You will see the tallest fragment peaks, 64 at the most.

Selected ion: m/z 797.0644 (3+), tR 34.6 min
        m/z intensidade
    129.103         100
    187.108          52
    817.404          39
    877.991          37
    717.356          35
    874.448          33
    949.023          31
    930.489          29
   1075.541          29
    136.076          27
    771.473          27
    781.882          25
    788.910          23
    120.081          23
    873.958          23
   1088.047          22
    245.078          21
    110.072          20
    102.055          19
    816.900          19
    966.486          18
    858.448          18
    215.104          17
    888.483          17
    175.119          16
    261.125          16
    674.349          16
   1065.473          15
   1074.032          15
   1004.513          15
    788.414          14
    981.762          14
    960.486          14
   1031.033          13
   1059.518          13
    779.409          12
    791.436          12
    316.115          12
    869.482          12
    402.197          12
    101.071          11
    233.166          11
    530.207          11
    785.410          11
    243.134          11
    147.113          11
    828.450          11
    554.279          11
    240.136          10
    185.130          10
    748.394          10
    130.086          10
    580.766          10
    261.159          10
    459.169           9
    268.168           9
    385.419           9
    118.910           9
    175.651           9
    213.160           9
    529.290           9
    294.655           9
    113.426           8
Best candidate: DVDEALLAMDSKELHLQAMMK via the M+1 peak (0.50); alternatively none of these (0.50)
Measured neutral mass: 2388.171 Da (M+1 peak)
Annotated peaks: 101.07 is immonium Q, 102.06 is immonium E, 110.07 is immonium H, 129.10 is y1-18, 130.09 is y1-17, 147.11 is y1, 187.11 is a2, 215.10 is b2, 261.13 is y2-17, 459.17 is b4, 530.21 is b5, 816.90 is y14^2, 817.40 is y14^2+i, 858.45 is y7

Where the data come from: The sample was obtained from Acididesulfobacillus acetoxydans. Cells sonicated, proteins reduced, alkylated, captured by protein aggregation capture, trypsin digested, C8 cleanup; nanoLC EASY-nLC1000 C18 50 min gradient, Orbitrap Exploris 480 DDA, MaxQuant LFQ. Sample details: strain: DSM 29876; material: cells; medium: anoxic basal medium with glycerol and yeast extract; time: mid-exponential phase; treatment: nitrate as electron acceptor (20 mM nitrate). The protein sample was treated with trypsin for digestion. MS/MS on Orbitrap Exploris 480, fragmentation by HCD.